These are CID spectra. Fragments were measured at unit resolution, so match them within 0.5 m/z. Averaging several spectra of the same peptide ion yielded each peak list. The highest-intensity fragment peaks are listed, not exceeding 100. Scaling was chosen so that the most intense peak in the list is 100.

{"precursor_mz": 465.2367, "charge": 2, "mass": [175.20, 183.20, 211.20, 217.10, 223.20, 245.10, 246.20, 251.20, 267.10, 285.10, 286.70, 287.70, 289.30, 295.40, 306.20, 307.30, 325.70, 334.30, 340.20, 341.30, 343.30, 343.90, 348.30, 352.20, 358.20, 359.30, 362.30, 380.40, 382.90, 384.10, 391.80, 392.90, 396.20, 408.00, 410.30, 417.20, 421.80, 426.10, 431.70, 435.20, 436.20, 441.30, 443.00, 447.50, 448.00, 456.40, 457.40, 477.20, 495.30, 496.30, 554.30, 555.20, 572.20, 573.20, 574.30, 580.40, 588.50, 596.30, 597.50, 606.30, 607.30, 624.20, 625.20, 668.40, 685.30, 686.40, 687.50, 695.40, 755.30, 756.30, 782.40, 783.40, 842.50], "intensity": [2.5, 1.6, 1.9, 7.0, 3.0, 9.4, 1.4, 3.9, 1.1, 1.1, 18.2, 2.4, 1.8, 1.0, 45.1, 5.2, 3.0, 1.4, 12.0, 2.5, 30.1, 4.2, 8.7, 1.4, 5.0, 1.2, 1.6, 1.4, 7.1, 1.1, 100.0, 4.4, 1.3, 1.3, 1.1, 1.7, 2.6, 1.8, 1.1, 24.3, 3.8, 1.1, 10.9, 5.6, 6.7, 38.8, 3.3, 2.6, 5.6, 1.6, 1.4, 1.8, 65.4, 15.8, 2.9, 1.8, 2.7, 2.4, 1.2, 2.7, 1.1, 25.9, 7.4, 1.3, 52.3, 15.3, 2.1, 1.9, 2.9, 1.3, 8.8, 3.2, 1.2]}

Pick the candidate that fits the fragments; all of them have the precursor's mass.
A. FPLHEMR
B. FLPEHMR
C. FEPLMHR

A fits best. Matches among the b and y ions: 14 for A, 10 for B and 5 for C.

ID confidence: confident, 99%
Fragment matches:
391.80 → y(6) 2+
572.20 → y(4)
685.30 → y(5)
306.20 → y(2)
456.40 → precursor-H2O 2+
343.30 → y(5) 2+
624.20 → b(5)
435.20 → y(3)
286.70 → y(4) 2+
573.20 → y(4) 13C
686.40 → y(5) 13C
340.20 → b(3)-H2O
245.10 → b(2)
782.40 → y(6)
625.20 → b(5) 13C
217.10 → a(2)
495.30 → b(4)
358.20 → b(3)
436.20 → y(3) 13C
783.40 → y(6) 13C
755.30 → b(6)
606.30 → b(5)-H2O
477.20 → b(4)-H2O
175.20 → y(1)
596.30 → a(5)
496.30 → b(4) 13C
756.30 → b(6) 13C
359.30 → b(3) 13C
607.30 → b(5)-H2O 13C